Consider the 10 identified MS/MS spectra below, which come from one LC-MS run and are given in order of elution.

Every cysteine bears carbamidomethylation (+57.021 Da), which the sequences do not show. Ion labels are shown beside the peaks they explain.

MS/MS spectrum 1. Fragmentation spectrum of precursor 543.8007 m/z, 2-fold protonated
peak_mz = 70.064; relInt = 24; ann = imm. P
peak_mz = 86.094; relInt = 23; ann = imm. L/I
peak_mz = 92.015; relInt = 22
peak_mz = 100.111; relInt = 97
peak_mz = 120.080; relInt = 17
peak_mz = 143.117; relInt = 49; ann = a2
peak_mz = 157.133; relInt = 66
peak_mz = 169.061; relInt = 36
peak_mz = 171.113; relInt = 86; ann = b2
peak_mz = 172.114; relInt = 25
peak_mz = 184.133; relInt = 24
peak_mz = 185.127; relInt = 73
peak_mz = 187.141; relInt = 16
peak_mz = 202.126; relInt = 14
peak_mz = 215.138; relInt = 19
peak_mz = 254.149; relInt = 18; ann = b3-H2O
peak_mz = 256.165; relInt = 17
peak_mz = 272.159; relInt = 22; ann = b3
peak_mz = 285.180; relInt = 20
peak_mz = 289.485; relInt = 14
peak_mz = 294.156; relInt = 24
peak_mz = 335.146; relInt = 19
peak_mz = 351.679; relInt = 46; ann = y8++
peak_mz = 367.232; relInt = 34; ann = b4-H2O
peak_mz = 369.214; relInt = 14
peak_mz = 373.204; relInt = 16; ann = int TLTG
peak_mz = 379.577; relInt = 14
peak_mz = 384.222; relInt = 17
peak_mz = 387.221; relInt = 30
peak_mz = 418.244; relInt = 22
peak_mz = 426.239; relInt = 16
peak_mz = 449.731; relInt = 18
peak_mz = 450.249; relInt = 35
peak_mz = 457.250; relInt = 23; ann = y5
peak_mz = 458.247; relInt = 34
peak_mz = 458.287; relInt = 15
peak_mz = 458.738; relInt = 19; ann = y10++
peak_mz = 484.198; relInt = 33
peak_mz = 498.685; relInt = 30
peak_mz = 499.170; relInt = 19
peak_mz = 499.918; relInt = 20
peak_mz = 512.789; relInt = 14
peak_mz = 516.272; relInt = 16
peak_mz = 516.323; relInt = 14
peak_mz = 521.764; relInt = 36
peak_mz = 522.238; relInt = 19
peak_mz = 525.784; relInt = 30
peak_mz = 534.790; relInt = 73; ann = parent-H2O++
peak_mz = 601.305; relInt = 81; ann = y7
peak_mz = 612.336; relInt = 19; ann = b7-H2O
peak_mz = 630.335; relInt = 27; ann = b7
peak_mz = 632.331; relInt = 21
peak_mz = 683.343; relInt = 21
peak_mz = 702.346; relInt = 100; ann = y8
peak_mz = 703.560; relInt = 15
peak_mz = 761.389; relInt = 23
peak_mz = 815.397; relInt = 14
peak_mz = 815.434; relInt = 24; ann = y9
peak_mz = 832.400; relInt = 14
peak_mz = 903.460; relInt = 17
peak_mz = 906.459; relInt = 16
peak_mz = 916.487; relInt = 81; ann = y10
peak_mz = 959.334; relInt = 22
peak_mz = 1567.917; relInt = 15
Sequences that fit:
#1 AVTLTGSGPAGR - 90%
Modified residues: none | Molecular formula: C45H79N15O16 | Calculated mass: 1085.5829 Da | Precursor error: +3.6 ppm | Intensity explained: 40% | From protein: Succinate-semialdehyde dehydrogenase (gabD, I3RAA8) | Order taken from the database: A1-V2, G6-S7, G8-R12

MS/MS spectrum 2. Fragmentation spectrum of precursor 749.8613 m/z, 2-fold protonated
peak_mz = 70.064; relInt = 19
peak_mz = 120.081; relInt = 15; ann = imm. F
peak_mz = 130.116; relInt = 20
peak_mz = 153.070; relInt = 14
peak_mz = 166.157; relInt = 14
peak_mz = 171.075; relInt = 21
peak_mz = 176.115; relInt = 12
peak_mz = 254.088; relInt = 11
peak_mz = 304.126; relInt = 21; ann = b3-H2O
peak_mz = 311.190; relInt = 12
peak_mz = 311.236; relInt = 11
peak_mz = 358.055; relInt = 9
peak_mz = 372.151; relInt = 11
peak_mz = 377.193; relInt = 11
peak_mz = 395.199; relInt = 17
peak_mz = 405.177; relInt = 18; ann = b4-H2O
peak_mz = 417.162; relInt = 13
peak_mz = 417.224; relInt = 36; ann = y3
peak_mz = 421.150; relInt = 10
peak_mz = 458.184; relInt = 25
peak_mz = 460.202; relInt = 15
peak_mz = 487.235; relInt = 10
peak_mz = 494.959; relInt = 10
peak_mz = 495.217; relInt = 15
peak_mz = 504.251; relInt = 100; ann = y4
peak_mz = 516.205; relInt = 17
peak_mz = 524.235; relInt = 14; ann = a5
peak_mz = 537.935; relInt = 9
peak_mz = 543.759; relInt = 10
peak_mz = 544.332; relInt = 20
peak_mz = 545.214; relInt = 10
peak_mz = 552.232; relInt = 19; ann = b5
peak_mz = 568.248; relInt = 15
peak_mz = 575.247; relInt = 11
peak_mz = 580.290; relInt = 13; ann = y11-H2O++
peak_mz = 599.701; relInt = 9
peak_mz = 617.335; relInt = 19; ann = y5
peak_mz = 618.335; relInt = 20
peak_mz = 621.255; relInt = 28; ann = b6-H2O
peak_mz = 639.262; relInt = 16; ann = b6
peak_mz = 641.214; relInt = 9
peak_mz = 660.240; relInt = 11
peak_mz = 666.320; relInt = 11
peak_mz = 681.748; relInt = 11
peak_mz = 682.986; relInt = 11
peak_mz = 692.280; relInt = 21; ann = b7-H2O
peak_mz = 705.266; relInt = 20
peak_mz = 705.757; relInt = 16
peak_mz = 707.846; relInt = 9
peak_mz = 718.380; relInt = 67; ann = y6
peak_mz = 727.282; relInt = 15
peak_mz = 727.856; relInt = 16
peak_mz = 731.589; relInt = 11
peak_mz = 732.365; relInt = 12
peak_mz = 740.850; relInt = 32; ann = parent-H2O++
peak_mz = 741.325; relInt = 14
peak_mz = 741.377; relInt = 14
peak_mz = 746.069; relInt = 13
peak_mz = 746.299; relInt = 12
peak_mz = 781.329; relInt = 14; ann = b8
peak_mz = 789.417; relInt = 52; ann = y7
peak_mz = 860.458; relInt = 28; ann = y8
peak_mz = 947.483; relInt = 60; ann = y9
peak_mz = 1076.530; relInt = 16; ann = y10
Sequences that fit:
#1 FSSTESAATLSNQR - 99%
Modified residues: none | Molecular formula: C61H99N19O25 | Calculated mass: 1497.7059 Da | Precursor error: +1.4 ppm | Intensity explained: 49% | Order taken from the database: F1-T4, N12-R14

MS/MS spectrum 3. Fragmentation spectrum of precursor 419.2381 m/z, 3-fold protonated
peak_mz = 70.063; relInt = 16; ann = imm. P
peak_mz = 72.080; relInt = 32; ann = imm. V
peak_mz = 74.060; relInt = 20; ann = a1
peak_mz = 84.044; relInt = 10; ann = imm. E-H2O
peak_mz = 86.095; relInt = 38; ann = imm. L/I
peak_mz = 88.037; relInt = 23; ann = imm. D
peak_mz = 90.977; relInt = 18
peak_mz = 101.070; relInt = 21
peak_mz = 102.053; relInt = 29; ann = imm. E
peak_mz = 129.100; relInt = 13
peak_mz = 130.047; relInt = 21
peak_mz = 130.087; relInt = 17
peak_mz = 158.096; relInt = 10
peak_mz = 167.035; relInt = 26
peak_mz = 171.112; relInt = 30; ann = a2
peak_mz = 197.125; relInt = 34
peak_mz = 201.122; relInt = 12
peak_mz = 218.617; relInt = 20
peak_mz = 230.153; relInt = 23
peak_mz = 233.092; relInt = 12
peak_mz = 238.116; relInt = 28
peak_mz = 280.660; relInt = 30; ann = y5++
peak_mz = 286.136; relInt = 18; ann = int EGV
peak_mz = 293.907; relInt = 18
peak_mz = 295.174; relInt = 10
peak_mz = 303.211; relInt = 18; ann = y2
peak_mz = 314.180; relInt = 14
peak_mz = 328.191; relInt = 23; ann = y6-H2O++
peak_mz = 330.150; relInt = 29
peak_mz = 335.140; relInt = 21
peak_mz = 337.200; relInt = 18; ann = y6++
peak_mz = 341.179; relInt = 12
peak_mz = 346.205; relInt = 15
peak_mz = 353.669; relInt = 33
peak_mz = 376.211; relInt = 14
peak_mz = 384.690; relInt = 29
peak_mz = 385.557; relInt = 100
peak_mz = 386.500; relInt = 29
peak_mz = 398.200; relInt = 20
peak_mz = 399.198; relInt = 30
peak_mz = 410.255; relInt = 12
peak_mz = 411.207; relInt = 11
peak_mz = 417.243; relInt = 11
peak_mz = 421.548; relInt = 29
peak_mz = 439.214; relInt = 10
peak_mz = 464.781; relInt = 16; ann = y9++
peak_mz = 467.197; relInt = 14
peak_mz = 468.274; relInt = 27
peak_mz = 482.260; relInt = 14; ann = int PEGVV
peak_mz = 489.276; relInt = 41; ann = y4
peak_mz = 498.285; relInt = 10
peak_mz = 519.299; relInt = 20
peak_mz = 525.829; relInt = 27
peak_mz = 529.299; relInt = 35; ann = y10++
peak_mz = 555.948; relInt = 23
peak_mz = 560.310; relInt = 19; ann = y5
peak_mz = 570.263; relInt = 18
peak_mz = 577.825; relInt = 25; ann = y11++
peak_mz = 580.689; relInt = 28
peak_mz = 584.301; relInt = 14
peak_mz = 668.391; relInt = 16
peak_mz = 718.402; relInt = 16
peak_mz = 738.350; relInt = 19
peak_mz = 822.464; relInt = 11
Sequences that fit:
#1 TPEGVVLAADKR - 99%
Modified residues: none | Molecular formula: C54H94N16O18 | Calculated mass: 1254.6932 Da | Precursor error: -0.6 ppm | Intensity explained: 33% | From protein: Proteasome subunit alpha (psmA, I3R3K5) | Order taken from the database: G4-V6, A9-D10, K11-R12

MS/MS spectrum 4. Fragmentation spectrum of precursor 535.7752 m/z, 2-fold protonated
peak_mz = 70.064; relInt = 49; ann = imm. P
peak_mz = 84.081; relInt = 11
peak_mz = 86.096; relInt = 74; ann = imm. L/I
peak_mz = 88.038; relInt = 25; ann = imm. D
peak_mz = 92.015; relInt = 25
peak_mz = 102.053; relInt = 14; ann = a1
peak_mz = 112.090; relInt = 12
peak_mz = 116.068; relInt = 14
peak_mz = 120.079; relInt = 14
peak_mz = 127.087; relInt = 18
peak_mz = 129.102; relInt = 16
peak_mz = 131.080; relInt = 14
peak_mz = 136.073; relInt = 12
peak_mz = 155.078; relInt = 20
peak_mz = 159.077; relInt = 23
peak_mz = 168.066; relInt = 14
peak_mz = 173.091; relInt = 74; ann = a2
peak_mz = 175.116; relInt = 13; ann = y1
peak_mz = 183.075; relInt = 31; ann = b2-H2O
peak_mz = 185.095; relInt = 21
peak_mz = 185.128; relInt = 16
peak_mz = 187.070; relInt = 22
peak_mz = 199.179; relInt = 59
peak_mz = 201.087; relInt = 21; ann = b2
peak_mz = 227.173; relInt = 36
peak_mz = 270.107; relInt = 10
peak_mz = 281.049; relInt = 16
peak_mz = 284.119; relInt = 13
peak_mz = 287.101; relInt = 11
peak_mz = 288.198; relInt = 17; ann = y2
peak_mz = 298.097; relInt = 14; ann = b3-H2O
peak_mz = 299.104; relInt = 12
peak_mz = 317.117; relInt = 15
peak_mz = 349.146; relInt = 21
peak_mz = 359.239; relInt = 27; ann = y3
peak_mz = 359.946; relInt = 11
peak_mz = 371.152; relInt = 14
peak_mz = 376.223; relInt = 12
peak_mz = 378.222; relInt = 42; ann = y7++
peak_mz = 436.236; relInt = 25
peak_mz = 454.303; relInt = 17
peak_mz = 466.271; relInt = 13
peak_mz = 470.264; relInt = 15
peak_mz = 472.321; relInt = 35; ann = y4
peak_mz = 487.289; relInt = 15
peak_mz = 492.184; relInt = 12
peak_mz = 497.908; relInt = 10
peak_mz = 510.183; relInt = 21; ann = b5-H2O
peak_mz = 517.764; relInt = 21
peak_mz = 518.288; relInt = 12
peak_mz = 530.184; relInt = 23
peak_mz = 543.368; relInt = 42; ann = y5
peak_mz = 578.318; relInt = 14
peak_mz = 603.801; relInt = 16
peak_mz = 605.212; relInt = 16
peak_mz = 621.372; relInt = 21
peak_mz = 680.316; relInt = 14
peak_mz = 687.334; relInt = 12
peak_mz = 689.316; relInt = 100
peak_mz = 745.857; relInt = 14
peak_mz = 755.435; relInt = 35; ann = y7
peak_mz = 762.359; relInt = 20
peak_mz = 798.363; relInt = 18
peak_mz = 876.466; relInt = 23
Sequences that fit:
#1 EADPDAIALR - 99%
Modified residues: none | Molecular formula: C45H75N13O17 | Calculated mass: 1069.5404 Da | Precursor error: -4.2 ppm | Intensity explained: 37% | From protein: Acetyltransferase (argA, I3R538) | Order taken from the database: E1-A2, P4-D5

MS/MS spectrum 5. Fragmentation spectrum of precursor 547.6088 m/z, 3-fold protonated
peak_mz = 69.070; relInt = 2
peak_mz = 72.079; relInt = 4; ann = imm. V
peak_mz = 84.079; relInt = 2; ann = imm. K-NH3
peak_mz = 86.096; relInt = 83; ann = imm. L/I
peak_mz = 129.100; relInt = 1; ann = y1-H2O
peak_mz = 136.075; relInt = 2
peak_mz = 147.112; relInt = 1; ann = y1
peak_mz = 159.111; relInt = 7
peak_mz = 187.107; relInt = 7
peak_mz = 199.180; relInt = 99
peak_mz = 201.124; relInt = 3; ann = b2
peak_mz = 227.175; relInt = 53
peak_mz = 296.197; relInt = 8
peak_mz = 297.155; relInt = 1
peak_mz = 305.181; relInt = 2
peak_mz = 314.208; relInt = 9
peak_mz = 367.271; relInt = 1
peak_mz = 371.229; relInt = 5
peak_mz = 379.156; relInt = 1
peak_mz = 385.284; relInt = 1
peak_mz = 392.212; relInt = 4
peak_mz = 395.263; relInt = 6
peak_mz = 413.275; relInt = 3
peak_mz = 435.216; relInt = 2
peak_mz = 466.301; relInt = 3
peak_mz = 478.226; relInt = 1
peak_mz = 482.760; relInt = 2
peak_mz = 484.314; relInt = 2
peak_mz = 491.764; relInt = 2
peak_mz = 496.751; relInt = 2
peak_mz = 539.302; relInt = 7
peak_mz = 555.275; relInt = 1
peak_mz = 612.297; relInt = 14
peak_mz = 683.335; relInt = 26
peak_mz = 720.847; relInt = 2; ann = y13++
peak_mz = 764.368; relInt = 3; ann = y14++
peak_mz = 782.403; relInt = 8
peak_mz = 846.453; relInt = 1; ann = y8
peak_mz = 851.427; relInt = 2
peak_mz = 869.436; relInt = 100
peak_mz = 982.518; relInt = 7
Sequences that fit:
#1 LSEDNHVVVADDLSK - 90%
Modified residues: none | Molecular formula: C69H113N19O27 | Calculated mass: 1639.8053 Da | Precursor error: -0.5 ppm | Intensity explained: 20% | From protein: NAD-dependent epimerase/dehydratase family protein (galE, I3R3T7) | Order taken from the database: E3-V7, V8-S14
Looks chimeric with: IISVAGYSGTK, 2+, precursor 548.31. Ions: 227.175 (b2) | 305.181 (y3) | 314.208 (b3) | 392.212 (y4) | 413.275 (b4) | 484.314 (b5) | 555.275 (y5) | 612.297 (y6) | 683.335 (y7) | 782.403 (y8) | 869.436 (y9) | 982.518 (y10)

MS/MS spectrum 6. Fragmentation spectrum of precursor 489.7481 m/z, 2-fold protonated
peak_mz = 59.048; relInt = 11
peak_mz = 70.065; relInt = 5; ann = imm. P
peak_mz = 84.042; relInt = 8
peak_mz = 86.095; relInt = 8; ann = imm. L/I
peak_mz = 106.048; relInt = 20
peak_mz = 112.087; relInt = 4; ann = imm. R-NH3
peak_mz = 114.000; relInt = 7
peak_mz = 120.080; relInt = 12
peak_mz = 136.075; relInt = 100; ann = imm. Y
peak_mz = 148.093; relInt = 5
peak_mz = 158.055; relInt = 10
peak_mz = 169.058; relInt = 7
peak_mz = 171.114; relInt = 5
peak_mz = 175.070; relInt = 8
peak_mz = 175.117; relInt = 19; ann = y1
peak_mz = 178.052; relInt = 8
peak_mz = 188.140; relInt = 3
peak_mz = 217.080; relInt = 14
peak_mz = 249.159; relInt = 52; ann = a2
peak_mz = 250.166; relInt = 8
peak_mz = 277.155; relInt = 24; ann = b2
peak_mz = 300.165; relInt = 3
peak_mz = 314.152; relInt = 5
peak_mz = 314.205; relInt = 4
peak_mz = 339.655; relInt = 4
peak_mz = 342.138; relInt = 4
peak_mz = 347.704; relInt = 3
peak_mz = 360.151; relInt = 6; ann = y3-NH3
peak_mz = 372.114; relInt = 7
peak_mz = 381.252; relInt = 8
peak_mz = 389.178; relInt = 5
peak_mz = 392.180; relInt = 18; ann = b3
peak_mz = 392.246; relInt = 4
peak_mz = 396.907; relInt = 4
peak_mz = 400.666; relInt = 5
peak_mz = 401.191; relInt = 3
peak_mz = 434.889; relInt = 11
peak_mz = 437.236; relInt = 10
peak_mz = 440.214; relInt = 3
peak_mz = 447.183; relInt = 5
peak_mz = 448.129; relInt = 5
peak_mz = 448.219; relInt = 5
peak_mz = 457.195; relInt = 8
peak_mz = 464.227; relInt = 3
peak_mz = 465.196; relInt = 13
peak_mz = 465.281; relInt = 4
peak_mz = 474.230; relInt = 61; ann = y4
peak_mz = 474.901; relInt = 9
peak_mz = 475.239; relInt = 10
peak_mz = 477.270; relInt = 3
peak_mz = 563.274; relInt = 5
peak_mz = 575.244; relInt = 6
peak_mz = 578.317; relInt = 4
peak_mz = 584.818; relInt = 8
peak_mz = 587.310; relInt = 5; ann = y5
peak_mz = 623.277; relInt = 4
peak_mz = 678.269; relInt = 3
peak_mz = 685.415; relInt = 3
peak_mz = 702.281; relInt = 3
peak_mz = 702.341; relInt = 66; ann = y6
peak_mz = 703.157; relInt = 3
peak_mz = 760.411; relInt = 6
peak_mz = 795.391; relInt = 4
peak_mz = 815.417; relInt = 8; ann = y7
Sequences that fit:
#1 YLDLPSDR - 99%
Modified residues: none | Molecular formula: C43H67N11O15 | Calculated mass: 977.4818 Da | Precursor error: -0.2 ppm | Intensity explained: 54% | Order taken from the database: P5-D7

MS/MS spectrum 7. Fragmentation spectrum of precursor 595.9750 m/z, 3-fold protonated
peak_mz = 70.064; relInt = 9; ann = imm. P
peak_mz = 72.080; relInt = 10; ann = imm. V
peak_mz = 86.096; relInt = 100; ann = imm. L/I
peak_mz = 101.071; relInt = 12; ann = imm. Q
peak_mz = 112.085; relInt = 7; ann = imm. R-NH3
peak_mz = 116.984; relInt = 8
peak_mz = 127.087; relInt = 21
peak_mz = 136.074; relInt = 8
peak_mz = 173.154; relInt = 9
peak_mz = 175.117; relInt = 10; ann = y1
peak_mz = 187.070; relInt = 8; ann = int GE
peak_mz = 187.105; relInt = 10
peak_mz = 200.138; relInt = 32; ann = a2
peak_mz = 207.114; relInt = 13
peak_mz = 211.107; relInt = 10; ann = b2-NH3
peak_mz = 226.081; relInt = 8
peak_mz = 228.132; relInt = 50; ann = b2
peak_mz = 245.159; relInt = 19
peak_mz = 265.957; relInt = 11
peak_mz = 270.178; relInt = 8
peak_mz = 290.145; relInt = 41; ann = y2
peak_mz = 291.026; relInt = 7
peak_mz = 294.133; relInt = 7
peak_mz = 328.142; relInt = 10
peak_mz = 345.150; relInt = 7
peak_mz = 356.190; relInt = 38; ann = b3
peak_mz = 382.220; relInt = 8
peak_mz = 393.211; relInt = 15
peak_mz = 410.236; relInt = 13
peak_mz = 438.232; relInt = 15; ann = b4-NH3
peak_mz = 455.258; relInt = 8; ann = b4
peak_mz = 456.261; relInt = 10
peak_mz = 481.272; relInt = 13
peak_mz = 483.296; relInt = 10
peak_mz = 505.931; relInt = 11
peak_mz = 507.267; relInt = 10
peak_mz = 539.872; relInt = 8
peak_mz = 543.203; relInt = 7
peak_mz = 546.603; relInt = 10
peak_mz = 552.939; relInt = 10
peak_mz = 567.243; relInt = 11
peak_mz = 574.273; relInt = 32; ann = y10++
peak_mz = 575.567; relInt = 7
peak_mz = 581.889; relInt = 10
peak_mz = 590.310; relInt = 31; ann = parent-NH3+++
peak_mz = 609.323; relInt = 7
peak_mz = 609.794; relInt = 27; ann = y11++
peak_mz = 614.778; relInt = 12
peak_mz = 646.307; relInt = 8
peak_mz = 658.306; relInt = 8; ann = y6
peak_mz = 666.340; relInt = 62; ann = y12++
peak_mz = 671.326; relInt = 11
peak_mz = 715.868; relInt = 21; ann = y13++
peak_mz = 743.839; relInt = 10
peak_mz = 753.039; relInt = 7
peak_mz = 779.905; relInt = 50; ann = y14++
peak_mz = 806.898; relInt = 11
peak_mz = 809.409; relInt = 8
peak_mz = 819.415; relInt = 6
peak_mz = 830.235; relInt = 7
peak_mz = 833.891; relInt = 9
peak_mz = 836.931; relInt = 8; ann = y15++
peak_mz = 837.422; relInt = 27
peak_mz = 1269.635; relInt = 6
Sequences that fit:
#1 INQVLAGEFRPVGDDR - 90%
Modified residues: none | Molecular formula: C77H124N24O25 | Calculated mass: 1784.9169 Da | Precursor error: -7.7 ppm | Intensity explained: 58% | Order taken from the database: G7-R10, P11-D14

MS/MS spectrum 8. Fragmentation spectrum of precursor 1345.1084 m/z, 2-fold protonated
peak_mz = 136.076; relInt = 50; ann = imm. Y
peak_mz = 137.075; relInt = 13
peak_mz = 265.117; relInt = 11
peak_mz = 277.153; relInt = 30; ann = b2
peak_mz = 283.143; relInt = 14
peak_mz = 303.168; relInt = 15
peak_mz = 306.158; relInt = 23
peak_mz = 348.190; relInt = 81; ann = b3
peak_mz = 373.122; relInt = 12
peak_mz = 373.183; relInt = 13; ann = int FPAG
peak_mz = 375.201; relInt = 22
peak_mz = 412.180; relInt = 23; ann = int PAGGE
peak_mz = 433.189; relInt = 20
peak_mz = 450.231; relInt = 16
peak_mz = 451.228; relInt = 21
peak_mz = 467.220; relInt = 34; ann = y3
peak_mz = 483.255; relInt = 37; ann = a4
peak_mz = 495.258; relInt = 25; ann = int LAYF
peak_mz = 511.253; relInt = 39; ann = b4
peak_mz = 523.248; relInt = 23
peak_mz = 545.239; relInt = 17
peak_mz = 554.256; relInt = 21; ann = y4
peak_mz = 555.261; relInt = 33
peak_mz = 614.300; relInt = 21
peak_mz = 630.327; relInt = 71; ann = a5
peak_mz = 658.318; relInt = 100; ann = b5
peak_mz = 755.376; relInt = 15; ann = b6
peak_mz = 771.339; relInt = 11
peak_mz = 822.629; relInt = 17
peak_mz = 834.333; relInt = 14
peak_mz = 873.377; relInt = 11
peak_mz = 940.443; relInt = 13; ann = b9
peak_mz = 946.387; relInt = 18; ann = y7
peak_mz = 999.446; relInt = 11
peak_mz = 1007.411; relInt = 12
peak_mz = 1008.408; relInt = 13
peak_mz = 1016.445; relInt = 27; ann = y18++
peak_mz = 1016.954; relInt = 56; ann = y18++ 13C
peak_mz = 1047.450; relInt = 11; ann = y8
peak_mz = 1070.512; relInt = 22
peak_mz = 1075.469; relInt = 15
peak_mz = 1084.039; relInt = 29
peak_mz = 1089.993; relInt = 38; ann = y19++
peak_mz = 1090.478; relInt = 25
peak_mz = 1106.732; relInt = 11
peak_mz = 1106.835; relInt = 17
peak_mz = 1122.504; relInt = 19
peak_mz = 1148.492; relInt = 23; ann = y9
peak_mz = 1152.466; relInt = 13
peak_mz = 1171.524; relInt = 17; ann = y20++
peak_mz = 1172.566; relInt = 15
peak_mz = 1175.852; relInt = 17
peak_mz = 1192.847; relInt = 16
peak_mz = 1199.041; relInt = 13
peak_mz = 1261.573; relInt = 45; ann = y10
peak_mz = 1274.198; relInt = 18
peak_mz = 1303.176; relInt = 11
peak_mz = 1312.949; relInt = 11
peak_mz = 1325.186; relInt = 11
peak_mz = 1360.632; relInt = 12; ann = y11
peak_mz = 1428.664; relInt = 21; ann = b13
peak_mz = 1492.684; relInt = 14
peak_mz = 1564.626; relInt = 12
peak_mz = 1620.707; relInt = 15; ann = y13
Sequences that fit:
#1 YLAYFPAGGEEMVLTTNYDSYER - 99%
Modified residues: none | Molecular formula: C122H173N27O40S | Calculated mass: 2688.2054 Da | Precursor error: -1.2 ppm | Intensity explained: 57% | From protein: Uncharacterized protein (HFX_1826, I3R5L4) | Order taken from the database: Y1-L2, A7-G9, E11-M12, N17-D19, Y21-R23

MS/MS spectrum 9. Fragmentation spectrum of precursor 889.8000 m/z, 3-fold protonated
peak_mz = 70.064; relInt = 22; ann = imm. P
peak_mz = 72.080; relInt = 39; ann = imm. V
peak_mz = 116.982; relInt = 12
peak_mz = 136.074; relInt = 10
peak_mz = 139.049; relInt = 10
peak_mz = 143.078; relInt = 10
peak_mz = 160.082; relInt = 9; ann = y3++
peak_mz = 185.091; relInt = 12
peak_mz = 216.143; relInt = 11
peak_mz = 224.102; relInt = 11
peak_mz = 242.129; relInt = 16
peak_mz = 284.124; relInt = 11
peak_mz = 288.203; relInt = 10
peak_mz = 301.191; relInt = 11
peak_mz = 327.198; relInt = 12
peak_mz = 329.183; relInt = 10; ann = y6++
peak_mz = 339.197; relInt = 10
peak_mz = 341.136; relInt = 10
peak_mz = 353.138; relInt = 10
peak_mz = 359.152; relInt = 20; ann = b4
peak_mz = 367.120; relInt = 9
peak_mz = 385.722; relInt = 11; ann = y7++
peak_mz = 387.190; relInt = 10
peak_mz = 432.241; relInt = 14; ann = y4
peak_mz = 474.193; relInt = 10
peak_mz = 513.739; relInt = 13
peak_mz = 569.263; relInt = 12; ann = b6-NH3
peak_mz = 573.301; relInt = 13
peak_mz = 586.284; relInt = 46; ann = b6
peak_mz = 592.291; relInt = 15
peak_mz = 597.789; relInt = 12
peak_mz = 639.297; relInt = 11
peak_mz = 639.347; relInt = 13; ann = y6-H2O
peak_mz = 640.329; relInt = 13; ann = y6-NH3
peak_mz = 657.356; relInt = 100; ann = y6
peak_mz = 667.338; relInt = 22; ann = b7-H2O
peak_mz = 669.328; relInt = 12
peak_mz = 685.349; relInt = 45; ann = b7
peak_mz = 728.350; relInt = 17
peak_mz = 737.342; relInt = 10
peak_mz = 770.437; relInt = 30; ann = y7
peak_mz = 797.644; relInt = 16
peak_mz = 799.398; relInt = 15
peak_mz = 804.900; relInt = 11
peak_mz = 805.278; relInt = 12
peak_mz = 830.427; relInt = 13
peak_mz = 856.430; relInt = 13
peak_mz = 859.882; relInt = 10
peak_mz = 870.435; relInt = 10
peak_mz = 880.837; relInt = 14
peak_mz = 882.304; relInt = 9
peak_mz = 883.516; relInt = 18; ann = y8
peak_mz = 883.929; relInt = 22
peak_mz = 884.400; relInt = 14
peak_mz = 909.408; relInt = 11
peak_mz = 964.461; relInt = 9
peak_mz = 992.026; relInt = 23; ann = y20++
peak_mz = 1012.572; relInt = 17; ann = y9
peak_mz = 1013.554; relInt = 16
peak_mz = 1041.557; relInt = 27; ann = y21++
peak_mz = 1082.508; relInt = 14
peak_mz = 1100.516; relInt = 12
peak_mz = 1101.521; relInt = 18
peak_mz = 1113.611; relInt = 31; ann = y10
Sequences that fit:
#1 SAAENIVPTTTGAAQAATEILPQLDGK - 90%
Modified residues: none | Molecular formula: C114H191N31O42 | Calculated mass: 2666.3763 Da | Precursor error: +0.7 ppm | Intensity explained: 50% | From protein: glyceraldehyde-3-phosphate dehydrogenase (NAD(P)(+)) (phosphorylating) (gapA, I3R1S2) | Order taken from the database: S1-E4, N5-I6, P8-A17, P22-Q23, D25-K27

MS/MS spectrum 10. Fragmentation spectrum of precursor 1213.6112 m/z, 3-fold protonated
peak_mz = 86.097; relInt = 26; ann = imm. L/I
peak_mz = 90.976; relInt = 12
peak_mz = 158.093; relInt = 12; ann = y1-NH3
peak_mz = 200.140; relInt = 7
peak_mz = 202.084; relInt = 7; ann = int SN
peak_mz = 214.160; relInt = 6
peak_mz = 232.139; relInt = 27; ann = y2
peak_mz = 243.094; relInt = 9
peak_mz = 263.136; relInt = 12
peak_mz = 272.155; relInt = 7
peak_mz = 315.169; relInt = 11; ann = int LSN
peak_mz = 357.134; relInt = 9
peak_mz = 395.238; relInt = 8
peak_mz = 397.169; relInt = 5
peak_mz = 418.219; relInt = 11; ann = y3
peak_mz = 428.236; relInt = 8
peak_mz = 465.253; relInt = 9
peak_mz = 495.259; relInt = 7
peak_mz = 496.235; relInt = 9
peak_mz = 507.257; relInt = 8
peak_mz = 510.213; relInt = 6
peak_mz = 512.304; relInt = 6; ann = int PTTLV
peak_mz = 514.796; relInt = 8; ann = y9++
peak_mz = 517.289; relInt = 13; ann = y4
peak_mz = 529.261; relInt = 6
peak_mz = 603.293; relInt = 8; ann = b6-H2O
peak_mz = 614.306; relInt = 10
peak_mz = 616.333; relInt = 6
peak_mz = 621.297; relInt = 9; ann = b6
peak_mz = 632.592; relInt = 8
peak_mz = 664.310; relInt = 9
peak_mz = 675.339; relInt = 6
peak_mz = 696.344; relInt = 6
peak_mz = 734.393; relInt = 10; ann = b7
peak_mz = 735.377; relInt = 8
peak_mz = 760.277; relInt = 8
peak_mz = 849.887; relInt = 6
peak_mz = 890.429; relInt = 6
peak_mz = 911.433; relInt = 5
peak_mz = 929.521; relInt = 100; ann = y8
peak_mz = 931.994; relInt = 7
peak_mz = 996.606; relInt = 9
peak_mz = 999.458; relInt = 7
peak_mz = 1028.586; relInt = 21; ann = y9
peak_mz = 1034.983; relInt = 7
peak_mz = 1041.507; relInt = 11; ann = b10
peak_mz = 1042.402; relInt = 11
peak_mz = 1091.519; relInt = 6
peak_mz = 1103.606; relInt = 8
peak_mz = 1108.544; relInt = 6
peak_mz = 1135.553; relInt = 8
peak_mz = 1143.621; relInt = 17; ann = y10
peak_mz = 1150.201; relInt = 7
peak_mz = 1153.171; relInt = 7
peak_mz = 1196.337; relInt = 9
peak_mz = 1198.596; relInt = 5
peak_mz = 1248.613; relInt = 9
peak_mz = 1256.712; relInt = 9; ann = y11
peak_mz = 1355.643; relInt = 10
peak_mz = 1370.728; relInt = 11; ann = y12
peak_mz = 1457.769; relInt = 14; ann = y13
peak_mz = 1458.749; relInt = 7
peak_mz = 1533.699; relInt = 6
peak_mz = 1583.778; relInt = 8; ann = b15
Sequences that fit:
#1 FAPASFISGYLNTDVDLGEALSNLDVPTTLVWGR - 90%
Modified residues: none | Molecular formula: C166H252N40O52 | Calculated mass: 3637.8304 Da | Precursor error: -5.1 ppm | Intensity explained: 50% | From protein: Alpha/beta hydrolase (mhpC, I3R2R5) | Order taken from the database: F1-F6, S8-Y10, L11-V15, D16-L21, P27-L30, G33-R34

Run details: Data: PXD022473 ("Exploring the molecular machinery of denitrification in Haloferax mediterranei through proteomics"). The biological source of the sample is Haloferax mediterranei ATCC 33500. Recorded for this sample: strain: R-4 (ATCC 33500); material: membrane fraction (detergent micelles); genotype: wild type; treatment: anaerobic with 50 mM nitrate (denitrifying); time: 6 days anaerobic incubation; medium: 20% salt water with 0.5% yeast extract; extract: Triton X-100 solubilised membrane proteins; method: reversed-phase peptide LC, positive ESI QTOF, Auto MS/MS. Enzymatic digestion was performed using trypsin. Fragmented using CID.